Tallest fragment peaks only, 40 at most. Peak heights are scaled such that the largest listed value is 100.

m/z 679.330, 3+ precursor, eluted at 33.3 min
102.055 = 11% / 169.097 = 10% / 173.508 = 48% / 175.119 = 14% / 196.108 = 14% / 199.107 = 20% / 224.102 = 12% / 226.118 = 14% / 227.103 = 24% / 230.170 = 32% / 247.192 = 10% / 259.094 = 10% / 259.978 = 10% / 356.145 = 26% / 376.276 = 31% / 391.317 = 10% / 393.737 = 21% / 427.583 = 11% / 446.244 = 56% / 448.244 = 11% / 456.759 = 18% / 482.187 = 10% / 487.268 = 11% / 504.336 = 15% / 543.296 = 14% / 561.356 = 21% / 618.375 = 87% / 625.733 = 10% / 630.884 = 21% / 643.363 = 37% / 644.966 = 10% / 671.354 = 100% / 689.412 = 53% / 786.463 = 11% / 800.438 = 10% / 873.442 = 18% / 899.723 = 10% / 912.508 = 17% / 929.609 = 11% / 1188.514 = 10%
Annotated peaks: 376.276 -> y1; 504.336 -> y2; 561.356 -> y3; 618.375 -> y4; 689.412 -> y5; 786.463 -> y6; 393.737 -> y6 2+; 446.244 -> b2; 543.296 -> b3; 671.354 -> b4; 912.508 -> y8-H3PO4; 456.759 -> y8-H3PO4 2+; 643.363 -> a4; 169.097 -> internal PA; 199.107 -> internal EP-CO; 226.118 -> internal PQ; 227.103 -> internal EP; 259.094 -> internal EE; 356.145 -> internal PEE; 102.055 -> immonium E; 230.170 -> cleaved tag
Top candidate: (tmt)-SEPQPEEGS(ph)PAGGQK(tmt) - high, 99%
Mods: a TMT 6/10/11-plex tag on the N-terminus, phosphorylation on S9 and a TMT 6/10/11-plex tag on K15
Molecular formula: C77[13C]8H137N20[15N]2O33P
Backbone bonds with an ion: 9 of 14
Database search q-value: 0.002
From protein: DNA (cytosine-5)-methyltransferase 3A (DNMT3A, Q9Y6K1)
Position in protein: 97-111
Neutral mass: 2034.968 Da
Residues whose order the peaks leave open: S1-E2, P5-S9

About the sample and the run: Biological source: Homo sapiens. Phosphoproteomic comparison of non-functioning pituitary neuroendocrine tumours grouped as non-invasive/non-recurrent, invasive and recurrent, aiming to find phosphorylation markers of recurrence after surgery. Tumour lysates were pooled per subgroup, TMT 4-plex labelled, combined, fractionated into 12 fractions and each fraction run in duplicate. Recorded for this sample: material: pituitary tumour tissue; clinical group: non-functioning pituitary tumour; extract: TiO2 phosphopeptide enrichment; tmt channels: non-invasive/non-recurrent (126), invasive (127, 129), recurrent (130); fraction: bRPLC fraction 4. Proteins were cut into peptides with trypsin. MS instrument: LTQ Orbitrap | fragmentation: HCD.